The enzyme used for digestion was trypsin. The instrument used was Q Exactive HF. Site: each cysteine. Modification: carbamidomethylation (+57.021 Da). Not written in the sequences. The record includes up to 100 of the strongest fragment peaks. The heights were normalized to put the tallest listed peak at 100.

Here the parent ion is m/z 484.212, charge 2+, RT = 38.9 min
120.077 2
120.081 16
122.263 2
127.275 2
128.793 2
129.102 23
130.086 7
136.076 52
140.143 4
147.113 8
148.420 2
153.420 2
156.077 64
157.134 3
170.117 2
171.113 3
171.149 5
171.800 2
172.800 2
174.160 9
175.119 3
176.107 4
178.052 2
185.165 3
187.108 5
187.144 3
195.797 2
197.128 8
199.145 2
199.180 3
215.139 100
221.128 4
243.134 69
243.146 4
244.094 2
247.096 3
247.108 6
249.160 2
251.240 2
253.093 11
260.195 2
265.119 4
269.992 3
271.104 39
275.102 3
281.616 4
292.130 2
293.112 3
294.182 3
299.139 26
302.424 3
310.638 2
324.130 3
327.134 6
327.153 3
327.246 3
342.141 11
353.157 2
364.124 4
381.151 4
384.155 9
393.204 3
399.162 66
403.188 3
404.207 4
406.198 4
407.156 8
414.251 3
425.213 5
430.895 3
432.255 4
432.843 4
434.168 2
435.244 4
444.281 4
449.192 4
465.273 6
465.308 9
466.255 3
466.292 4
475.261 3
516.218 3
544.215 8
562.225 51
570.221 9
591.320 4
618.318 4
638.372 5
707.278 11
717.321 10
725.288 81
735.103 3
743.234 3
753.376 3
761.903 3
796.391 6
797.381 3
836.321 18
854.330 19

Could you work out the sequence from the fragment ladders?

The precursor ion (m/z 484.212, charge 2+) has a neutral mass of 966.409 Da.

y series | from C-terminus | start H2O + H+ (19.018):
y1 156.077: +137.059 = H
y2 271.104: +115.027 = D
y3 342.141: +71.037 = A
y4 399.162: +57.021 = G
y5 562.225: +163.063 = Y
y6 725.288: +163.063 = Y
y7 854.330: +129.042 = E
Step from the last y ion to MH+: 113.09 = L/I

b ladder as read from the N-terminus, with a proton (1.007) as the base:
b2 243.134: +242.127 = possibly E + L/I, or K + N (order not shown)
b3 406.198: +163.064 = Y

The spectrum matches LEYYGADH, whose calculated mass is 966.408 Da. The steps do not tell L from I, so the letters chosen there are not shown by the ladders.

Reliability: 99%
Interpreted peaks:
156.077,y1
271.104,y2
342.141,y3
399.162,y4
562.225,y5
281.616,y5^2
725.288,y6
854.330,y7
243.134,b2
406.198,b3
253.093,y2-H2O
324.130,y3-H2O
381.151,y4-H2O
544.215,y5-H2O
707.278,y6-H2O
836.321,y7-H2O
215.139,a2
244.094,int(GAD)
265.119,int(EY-CO)
275.102,int(EY-H2O)
292.130,int(YGA)
293.112,int(EY)
299.139,int(YY-CO)
327.134,int(YY)
384.155,int(YYG)
407.156,int(YGAD)
136.076,Y immonium